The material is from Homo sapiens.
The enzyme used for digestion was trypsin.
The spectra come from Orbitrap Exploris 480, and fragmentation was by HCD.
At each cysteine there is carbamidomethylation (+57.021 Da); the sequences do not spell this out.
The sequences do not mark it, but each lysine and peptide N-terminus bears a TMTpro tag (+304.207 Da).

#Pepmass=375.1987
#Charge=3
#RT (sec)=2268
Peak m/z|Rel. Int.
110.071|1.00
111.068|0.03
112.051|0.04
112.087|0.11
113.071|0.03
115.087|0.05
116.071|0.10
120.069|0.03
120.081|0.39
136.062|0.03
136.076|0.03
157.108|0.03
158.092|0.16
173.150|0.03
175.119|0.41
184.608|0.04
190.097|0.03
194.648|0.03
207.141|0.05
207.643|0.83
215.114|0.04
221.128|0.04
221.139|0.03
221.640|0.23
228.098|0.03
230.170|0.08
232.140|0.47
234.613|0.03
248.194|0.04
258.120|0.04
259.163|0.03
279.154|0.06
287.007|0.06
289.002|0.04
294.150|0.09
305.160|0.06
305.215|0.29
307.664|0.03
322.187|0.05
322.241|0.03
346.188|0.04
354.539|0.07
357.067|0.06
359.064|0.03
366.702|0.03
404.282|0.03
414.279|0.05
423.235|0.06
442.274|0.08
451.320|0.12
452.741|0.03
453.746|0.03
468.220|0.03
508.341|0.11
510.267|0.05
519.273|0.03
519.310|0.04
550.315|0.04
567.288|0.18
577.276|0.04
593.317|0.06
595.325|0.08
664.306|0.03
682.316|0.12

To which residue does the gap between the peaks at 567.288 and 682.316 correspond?
Between the peaks lies a gap of 115.028, matching aspartate (D), for which the residue mass is 115.027.

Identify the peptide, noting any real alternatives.
HDGSTFR - 99%

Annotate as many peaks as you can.
175.119 = y_1, 322.187 = y_2, 423.235 = y_3, 510.267 = y_4, 567.288 = y_5, 682.316 = y_6, 442.274 = b_1, 221.640 = b_1^2, 279.154 = b_2^2, 307.664 = b_3^2, 157.108 = y_1-H2O, 158.092 = y_1-NH3, 305.160 = y_2-NH3, 664.306 = y_6-H2O, 414.279 = a_1, 110.071 = H immonium, 112.087 = R-NH3 immonium, 120.081 = F immonium, 305.215 = cleaved tag

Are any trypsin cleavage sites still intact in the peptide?
None present.

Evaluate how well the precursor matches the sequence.
With a calculated m/z of 375.1987, the error comes to 0.0 ppm.

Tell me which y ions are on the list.
y1, y2, y3, y4, y5 and y6.

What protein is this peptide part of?
Superkiller complex protein 2 (SKIC2, Q15477), residues 684 to 690.